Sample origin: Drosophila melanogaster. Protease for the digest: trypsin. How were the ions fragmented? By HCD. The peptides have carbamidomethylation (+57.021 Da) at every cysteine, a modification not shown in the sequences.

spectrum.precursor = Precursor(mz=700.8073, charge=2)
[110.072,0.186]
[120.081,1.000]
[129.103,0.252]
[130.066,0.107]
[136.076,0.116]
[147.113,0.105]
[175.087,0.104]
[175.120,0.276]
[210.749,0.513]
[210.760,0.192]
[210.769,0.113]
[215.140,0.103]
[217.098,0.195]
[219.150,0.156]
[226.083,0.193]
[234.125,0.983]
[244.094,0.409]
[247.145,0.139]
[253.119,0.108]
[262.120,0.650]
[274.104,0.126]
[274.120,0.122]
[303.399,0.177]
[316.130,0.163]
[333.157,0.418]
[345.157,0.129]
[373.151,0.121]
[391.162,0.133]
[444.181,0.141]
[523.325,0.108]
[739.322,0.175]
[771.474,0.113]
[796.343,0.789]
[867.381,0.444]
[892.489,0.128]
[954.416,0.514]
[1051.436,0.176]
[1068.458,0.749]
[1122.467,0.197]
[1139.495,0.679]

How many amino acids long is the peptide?
Its length is 13 residues.

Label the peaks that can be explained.
175.120 = y1 +R, 739.322 = y6, 796.343 = y7 +G, 867.381 = y8 +A, 954.416 = y9 +S, 1068.458 = y10 +N, 1139.495 = y11 +A, 262.120 = b2 +NF, 333.157 = b3 +A, 1051.436 = y10-NH3, 1122.467 = y11-NH3, 316.130 = b3-NH3, 234.125 = a2, 120.081 = F immonium

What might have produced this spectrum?
NFANSAGGCAFER
Confidence: confident

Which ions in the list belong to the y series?
y1, y6, y7, y8, y9, y10 and y11.